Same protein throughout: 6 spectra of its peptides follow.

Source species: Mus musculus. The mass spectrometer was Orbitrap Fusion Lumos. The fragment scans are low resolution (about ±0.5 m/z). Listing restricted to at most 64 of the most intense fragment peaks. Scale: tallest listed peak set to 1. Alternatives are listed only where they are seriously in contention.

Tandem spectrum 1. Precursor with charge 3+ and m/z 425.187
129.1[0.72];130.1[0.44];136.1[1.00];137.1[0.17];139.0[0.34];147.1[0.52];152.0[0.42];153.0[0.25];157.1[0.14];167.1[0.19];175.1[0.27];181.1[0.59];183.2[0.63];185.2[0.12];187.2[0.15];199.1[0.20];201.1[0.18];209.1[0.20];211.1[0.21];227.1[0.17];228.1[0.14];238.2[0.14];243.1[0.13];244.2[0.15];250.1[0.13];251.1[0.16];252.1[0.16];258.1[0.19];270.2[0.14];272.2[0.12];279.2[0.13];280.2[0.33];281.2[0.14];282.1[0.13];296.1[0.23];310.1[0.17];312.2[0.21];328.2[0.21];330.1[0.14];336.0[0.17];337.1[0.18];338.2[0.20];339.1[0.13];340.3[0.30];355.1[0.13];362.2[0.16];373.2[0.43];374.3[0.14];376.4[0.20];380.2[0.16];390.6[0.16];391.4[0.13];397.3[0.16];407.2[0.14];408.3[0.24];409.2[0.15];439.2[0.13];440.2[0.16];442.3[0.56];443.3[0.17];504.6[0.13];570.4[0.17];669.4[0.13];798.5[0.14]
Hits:
* S[Phospho]PIEVKS[Phospho]PEK 0.99
Marked peaks:
- 147.1: y1 +K
- 373.2: y3 +PE
- 129.1: y1-H2O
- 258.1: y2-H2O
- 570.4: y5-H3PO4
- 669.4: y6-H3PO4
- 167.1: b2-H3PO4
- 280.2: b3-H3PO4
- 442.3: y4-H3PO4 or b7-H2O^2+
- 374.3: y3 iso1

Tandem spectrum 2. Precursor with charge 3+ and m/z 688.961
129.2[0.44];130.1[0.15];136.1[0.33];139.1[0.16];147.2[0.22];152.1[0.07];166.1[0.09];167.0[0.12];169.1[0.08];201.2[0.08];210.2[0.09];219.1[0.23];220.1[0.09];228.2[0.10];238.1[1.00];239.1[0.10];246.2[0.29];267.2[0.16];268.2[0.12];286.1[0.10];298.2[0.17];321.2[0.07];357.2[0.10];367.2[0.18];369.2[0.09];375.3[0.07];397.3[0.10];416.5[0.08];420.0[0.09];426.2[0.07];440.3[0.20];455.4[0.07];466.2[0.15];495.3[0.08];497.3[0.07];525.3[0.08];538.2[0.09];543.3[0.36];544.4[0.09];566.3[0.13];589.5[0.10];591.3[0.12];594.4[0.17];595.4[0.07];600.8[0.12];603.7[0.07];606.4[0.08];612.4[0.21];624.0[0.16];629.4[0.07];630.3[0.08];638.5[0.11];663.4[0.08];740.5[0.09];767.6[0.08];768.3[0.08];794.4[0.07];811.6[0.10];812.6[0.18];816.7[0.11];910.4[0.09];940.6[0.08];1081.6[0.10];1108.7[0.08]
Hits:
* S[Phospho]PAEVKS[Phospho]PAEAKS[Phospho]PAEVK 0.99
Marked peaks:
- 147.2: y1 +K
- 246.2: y2 +V
- 375.3: y3 +E
- 543.3: y5 +PA
- 455.4: y8^2+ +AKS[Phospho]
- 603.7: y11^2+ +PAE
- 910.4: b16^2+
- 129.2: y1-H2O
- 228.2: y2-H2O
- 357.2: y3-H2O
- 525.3: y5-H2O
- 612.4: y6-H3PO4
- 740.5: y7-H3PO4
- 811.6: y8-H3PO4
- 1108.7: y11-H3PO4
- 638.5: y12-H3PO4^2+
- 426.2: y12-H3PO4^3+
- 167.0: b2-H3PO4
- 238.1: b3-H3PO4
- 367.2: b4-H3PO4
- 466.2: b5-H3PO4
- 594.4: b6-H3PO4
- 629.4: b12-H3PO4^2+
- 420.0: y7^2+ or b12-H3PO4^3+
- 544.4: y5 iso1
- 595.4: b6-H3PO4 iso1

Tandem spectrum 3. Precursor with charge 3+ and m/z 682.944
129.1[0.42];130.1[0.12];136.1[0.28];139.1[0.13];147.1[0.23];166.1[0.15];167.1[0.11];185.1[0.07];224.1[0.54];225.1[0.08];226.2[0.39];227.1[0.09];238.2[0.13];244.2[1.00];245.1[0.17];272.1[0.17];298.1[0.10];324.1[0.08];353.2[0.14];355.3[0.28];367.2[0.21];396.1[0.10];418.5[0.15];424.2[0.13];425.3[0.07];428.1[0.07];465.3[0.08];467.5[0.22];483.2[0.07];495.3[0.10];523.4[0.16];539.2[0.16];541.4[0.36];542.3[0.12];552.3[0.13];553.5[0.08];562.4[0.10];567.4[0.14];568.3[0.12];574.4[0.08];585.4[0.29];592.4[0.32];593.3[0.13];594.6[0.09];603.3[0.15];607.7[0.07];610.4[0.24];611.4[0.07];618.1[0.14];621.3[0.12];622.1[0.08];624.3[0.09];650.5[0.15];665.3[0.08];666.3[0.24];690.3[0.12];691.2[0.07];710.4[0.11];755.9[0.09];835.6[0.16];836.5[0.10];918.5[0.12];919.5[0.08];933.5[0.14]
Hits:
* S[Phospho]PGEAKS[Phospho]PAEPKS[Phospho]PAEPK 0.99
Marked peaks:
- 147.1: y1 +K
- 244.2: y2 +P
- 541.4: y5 +PAE
- 933.5: y8 +PKS[Phospho]
- 467.5: y8^2+
- 567.4: y10^2+ +AE
- 129.1: y1-H2O
- 610.4: y6-H3PO4
- 835.6: y8-H3PO4
- 224.1: b3-H3PO4
- 353.2: b4-H3PO4
- 424.2: b5-H3PO4
- 552.3: b6-H3PO4
- 621.3: b12-H3PO4^2+
- 226.2: y2-H2O or b4^2+
- 355.3: y3-H2O or y9^3+
- 690.3: y6-H2O or y12-H2O^2+
- 542.3: y5 iso1
- 611.4: y6-H3PO4 iso1

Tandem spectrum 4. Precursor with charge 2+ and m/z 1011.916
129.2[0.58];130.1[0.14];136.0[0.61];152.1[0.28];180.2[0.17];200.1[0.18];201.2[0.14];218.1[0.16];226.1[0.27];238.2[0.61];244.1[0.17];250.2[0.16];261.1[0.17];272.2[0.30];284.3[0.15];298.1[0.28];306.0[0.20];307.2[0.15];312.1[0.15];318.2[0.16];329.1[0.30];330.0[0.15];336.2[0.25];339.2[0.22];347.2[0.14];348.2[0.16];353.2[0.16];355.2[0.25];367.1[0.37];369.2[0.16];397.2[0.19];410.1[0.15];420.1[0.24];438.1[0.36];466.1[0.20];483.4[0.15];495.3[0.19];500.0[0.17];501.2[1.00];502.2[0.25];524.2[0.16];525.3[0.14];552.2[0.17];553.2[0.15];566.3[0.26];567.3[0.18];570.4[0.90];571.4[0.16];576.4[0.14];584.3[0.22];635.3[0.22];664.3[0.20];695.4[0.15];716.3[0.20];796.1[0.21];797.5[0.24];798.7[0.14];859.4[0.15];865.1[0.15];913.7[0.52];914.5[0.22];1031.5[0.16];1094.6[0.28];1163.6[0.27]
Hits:
* S[Phospho]PAEAKS[Phospho]PAEVKS[Phospho]PGEAK 0.99
Marked peaks:
- 218.1: y2 +AK
- 347.2: y3 +E
- 501.2: y5 +PG
- 336.2: b3 +S[Phospho]PA
- 664.3: b6 +EAK
- 129.2: y1-H2O
- 200.1: y2-H2O
- 329.1: y3-H2O
- 570.4: y6-H3PO4
- 797.5: y8-H3PO4
- 1094.6: y11-H3PO4
- 238.2: b3-H3PO4
- 318.2: b3-H2O
- 367.1: b4-H3PO4
- 438.1: b5-H3PO4
- 566.3: b6-H3PO4
- 502.2: y5 iso1
- 571.4: y6-H3PO4 iso1

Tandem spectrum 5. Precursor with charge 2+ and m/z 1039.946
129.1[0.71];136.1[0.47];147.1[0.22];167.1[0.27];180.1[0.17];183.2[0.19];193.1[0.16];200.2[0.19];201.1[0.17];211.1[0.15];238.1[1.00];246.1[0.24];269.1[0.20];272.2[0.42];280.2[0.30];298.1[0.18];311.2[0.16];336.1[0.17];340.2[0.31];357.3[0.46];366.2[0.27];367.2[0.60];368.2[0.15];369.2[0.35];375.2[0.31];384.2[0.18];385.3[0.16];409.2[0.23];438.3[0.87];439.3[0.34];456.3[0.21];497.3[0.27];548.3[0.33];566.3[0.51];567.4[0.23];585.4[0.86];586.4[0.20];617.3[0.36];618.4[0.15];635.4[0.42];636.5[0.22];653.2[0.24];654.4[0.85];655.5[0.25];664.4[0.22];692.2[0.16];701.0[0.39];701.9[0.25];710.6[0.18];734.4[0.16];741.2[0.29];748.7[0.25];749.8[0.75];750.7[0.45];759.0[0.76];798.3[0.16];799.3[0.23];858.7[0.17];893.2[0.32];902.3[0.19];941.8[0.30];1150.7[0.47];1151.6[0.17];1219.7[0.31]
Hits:
* S[Phospho]PAEAKS[Phospho]PAEAKS[Phospho]PIEVK 0.99
Marked peaks:
- 147.1: y1 +K
- 246.1: y2 +V
- 375.2: y3 +E
- 585.4: y5 +PI
- 336.1: b3 +S[Phospho]PA
- 664.4: b6 +EAK
- 129.1: y1-H2O
- 654.4: y6-H3PO4
- 734.4: y6-H2O
- 1150.7: y11-H3PO4
- 759.0: y14-H3PO4^2+
- 167.1: b2-H3PO4
- 238.1: b3-H3PO4
- 367.2: b4-H3PO4
- 438.3: b5-H3PO4
- 566.3: b6-H3PO4
- 368.2: b4-H3PO4 iso1
- 439.3: b5-H3PO4 iso1
- 567.4: b6-H3PO4 iso1
- 586.4: y5 iso1
- 655.5: y6-H3PO4 iso1

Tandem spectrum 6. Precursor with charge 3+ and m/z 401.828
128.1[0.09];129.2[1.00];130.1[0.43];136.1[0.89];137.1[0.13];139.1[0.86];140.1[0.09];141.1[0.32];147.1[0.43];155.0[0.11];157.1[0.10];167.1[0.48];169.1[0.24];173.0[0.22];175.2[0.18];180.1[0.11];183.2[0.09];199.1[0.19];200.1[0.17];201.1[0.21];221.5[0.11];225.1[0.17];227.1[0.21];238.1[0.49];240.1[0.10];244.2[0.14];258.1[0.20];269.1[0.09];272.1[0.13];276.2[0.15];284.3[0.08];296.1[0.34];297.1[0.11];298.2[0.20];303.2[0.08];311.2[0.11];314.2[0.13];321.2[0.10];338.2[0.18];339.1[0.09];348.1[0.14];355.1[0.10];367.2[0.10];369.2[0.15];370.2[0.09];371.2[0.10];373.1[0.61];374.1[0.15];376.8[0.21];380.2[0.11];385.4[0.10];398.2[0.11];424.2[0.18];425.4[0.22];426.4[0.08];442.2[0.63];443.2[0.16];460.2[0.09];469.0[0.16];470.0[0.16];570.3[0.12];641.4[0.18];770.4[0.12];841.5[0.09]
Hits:
* S[Phospho]PAEAKS[Phospho]PEK 0.99
Marked peaks:
- 147.1: y1 +K
- 276.2: y2 +E
- 373.1: y3 +P
- 129.2: y1-H2O
- 442.2: y4-H3PO4
- 570.3: y5-H3PO4
- 641.4: y6-H3PO4
- 770.4: y7-H3PO4
- 841.5: y8-H3PO4
- 167.1: b2-H3PO4
- 238.1: b3-H3PO4
- 367.2: b4-H3PO4 or b7-H3PO4^2+
- 374.1: y3 iso1
- 443.2: y4-H3PO4 iso1

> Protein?
Neurofilament heavy polypeptide (Nefh, P19246).

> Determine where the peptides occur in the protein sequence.
SPGEAKSPAEPKSPAEPK (553-570), SPAEAKSPAEVKSPGEAK (667-684), SPAEVKSPAEAKSPAEVK (697-714), SPAEAKSPAEAKSPIEVK (751-768), SPIEVKSPEK (763-772), SPAEAKSPEK (783-792).

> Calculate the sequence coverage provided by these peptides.
Of the 1090 residues in the protein, the peptides cover 86, or 8%.